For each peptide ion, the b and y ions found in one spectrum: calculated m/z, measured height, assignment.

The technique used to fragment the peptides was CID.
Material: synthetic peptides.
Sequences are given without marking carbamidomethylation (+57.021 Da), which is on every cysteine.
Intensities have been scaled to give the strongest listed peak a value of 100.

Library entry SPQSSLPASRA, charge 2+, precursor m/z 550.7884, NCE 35
916.485 8 [y9]
788.426 32 [y8]
768.389 1 [b8]
701.394 21 [y7]
614.362 28 [y6]
600.299 20 [b6]
507.272 20 [y10^2]
506.265 10 [b10^2]
501.278 100 [y5]
487.215 8 [b5]
458.746 13 [y9^2]
404.225 3 [y4]
400.183 12 [b4]
333.188 5 [y3]
313.151 4 [b3]
251.143 2 [y5^2]
246.156 1 [y2]
185.092 2 [b2]

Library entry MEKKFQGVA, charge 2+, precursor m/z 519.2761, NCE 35
948.497 1 [b8]
906.504 10 [y8]
849.429 5 [b7]
792.407 17 [b6]
777.462 60 [y7]
664.349 9 [b5]
649.367 28 [y6]
474.752 100 [b8^2]
453.756 11 [y8^2]
425.218 3 [b7^2]
396.707 7 [b6^2]
389.185 57 [b3]
374.203 7 [y4]
332.678 3 [b5^2]
261.090 36 [b2]
259.144 2 [b4^2]
246.145 2 [y3]
189.123 3 [y2]

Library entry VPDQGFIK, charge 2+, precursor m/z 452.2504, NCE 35
804.425 15 [y7]
757.388 3 [b7]
707.372 13 [y6]
592.345 3 [y5]
464.287 1 [y4]
402.716 100 [y7^2]
312.155 2 [b3]
197.128 2 [b2]

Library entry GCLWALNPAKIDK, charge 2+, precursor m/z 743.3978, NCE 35
1339.683 30 [b12]
1268.736 9 [y11]
1224.656 33 [b11]
1155.652 49 [y10]
1111.572 7 [b10]
983.477 5 [b9]
969.573 100 [y9]
912.440 2 [b8]
898.536 73 [y8]
815.387 14 [b7]
785.452 68 [y7]
714.887 8 [y12^2]
701.344 30 [b6]
671.409 83 [y6]
670.345 3 [b12^2]
634.872 37 [y11^2]
612.832 2 [b11^2]
588.260 29 [b5]
578.330 29 [y10^2]
574.356 4 [y5]
556.289 2 [b10^2]
517.223 21 [b4]
503.319 12 [y4]
485.290 6 [y9^2]
449.771 2 [y8^2]
375.224 17 [y3]
331.143 16 [b3]
262.140 15 [y2]
218.059 5 [b2]

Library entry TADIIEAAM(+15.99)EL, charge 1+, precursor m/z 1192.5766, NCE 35
1061.482 100 [b10]
1020.492 2 [y9]
932.439 38 [b9]
905.465 2 [y8]
792.381 6 [y7]
785.404 22 [b8]
714.367 12 [b7]
679.297 14 [y6]
643.330 7 [b6]
550.254 5 [y5]
514.287 2 [b5]
479.217 1 [y4]
408.180 1 [y3]
401.203 2 [b4]

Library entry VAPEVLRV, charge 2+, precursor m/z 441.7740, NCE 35
765.462 1 [b7]
712.435 8 [y6]
383.235 7 [b7^2]
356.721 100 [y6^2]
171.113 2 [b2]

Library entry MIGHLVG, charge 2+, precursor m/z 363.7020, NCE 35
651.365 7 [b6]
595.356 32 [y6]
552.296 16 [b5]
482.272 100 [y5]
439.212 4 [b4]
326.186 67 [b6^2]
302.153 11 [b3]
298.182 6 [y6^2]
288.192 6 [y3]
276.652 2 [b5^2]
245.132 34 [b2]
213.129 2 [y4^2]
175.108 20 [y2]

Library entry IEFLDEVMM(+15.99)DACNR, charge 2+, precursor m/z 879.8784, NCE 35
1584.638 6 [b13]
1516.623 6 [y12]
1470.595 12 [b12]
1369.554 9 [y11]
1310.564 22 [b11]
1256.470 37 [y10]
1239.527 14 [b10]
1141.443 30 [y9]
1124.500 22 [b9]
1012.401 32 [y8]
977.465 18 [b8]
913.332 100 [y7]
846.424 40 [b7]
823.336 8 [y13^2]
782.292 48 [y6]
758.815 42 [y12^2]
747.356 14 [b6]
685.281 4 [y11^2]
635.257 40 [y5]
628.739 3 [y10^2]
618.313 15 [b5]
571.225 2 [y9^2]
520.230 19 [y4]
506.704 2 [y8^2]
503.286 8 [b4]
457.170 2 [y7^2]
449.193 29 [y3]
390.202 9 [b3]
289.162 8 [y2]